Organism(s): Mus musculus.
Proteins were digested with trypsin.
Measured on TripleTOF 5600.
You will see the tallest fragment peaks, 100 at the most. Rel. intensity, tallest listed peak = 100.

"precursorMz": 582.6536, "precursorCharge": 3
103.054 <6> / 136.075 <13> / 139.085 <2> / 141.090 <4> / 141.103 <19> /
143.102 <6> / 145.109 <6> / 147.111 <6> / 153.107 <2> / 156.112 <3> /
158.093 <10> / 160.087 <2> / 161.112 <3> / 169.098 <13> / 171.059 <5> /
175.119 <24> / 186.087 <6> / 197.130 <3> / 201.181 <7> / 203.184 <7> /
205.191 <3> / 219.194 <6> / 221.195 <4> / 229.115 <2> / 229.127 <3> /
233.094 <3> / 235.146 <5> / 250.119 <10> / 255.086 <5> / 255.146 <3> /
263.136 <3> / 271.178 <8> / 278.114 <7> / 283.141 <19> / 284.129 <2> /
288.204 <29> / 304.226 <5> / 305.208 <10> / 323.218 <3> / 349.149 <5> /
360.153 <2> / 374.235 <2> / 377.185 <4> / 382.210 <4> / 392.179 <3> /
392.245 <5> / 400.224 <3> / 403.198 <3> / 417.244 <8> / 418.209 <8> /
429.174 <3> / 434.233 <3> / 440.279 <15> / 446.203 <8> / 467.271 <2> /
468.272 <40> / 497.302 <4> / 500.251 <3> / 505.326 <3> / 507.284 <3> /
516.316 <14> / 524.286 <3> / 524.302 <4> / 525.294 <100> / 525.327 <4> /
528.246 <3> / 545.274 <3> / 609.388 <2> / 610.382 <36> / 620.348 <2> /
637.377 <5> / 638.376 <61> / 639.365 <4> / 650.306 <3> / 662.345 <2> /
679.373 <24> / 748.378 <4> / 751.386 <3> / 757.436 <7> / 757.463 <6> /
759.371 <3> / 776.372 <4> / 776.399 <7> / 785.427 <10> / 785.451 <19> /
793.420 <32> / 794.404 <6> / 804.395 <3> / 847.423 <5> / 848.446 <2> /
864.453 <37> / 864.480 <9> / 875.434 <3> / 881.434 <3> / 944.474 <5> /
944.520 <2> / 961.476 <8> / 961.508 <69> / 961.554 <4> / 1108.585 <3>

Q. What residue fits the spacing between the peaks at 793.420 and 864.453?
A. A difference of 71.033 is observed; it matches alanine (A), residue mass 71.037.

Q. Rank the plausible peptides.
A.
* (+304.21)-YGLFPANYVELR | very high, 99%

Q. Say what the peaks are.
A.
- 175.119: y1
- 288.204: y2
- 417.244: y3
- 516.316: y4
- 679.373: y5
- 793.420: y6
- 864.453: y7
- 961.508: y8
- 1108.585: y9
- 468.272: b1
- 525.294: b2
- 638.376: b3
- 785.451: b4
- 158.093: y1-NH3
- 271.178: y2-NH3
- 400.224: y3-NH3
- 662.345: y5-NH3
- 776.399: y6-NH3
- 847.423: y7-NH3
- 944.474: y8-NH3
- 507.284: b2-H2O
- 864.480: b5-H2O
- 440.279: a1
- 497.302: a2
- 610.382: a3
- 141.103: internal-PA-CO
- 169.098: internal-PA
- 186.087: internal-AN
- 250.119: internal-NY-CO
- 263.136: internal-YV
- 278.114: internal-NY
- 283.141: internal-PAN
- 349.149: internal-ANY
- 392.179: internal-YVE
- 446.203: internal-PANY
- 545.274: internal-PANYV
- 136.075: imm. Y

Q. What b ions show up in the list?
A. b1, b2, b3 and b4.

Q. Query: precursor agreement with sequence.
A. The theoretical value, m/z 582.6558, yields a relative error of -3.7 ppm.

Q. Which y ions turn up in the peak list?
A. y1, y2, y3, y4, y5, y6, y7, y8 and y9.